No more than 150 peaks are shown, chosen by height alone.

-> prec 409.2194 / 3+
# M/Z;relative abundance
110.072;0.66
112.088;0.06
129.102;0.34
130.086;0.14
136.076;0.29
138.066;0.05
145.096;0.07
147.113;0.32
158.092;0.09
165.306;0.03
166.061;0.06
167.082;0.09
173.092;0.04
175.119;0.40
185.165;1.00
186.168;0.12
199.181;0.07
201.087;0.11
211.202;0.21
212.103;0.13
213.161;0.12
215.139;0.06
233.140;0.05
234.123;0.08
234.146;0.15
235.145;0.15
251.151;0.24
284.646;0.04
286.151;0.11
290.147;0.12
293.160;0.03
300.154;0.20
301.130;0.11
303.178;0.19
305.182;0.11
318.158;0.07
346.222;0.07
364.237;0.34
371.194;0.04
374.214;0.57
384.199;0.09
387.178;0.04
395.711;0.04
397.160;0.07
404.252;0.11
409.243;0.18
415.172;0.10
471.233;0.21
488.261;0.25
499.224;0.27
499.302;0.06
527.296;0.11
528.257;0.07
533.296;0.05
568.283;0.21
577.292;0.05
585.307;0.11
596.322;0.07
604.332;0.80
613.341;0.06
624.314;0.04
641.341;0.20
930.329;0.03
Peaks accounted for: 175.119 = y1, 303.178 = y2, 374.214 = y3, 488.261 = y4, 585.307 = y5, 293.160 = y5(2+), 364.237 = b3, 527.296 = b4, 641.341 = b5, 158.092 = y1-NH3, 286.151 = y2-NH3, 471.233 = y4-NH3, 568.283 = y5-NH3, 284.646 = y5-NH3(2+), 346.222 = b3-H2O, 624.314 = b5-NH3, 199.181 = a2, 499.302 = a4, 415.172 = int HYN, 528.257 = int LHYN, 110.072 = imm(H), 112.088 = imm(R-NH3), 136.076 = imm(Y)
Peptide: LLHYNPNAQR [strong, 90%]; LHLYNPNAQR [very weak, 5%]
These differ by one swap of neighbours.
Calculated monoisotopic mass: 1224.6364 Da
Precursor mass error: +0.0 ppm
Intensity explained: 41%
Cleavages seen: 7 of 9
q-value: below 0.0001
Source protein: SPbeta prophage-derived uncharacterized protein YopQ (yopQ, O34448)
Position in protein: 143-152
Organism: Bacillus subtilis
Observed mass: 1224.636 Da
Stretches of unproven order: L1-H3

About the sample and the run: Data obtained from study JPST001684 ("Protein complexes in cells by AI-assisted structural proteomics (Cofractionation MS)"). The sample originates from Bacillus subtilis subsp. subtilis str. 168. The study maps protein–protein interactions in Bacillus subtilis by combining in-cell crosslinking MS, co-fractionation MS and AlphaFold-Multimer structure prediction. In this co-fractionation dataset, lysates of cells crosslinked in vivo with DSSO and of untreated cells (three replicates each) were separated by size exclusion chromatography and fractions analysed by label-free LC-MS/MS to compare co-elution profiles. Recorded for this sample: strain: 168. Proteins were subjected to digestion with trypsin. Data acquired on Q Exactive.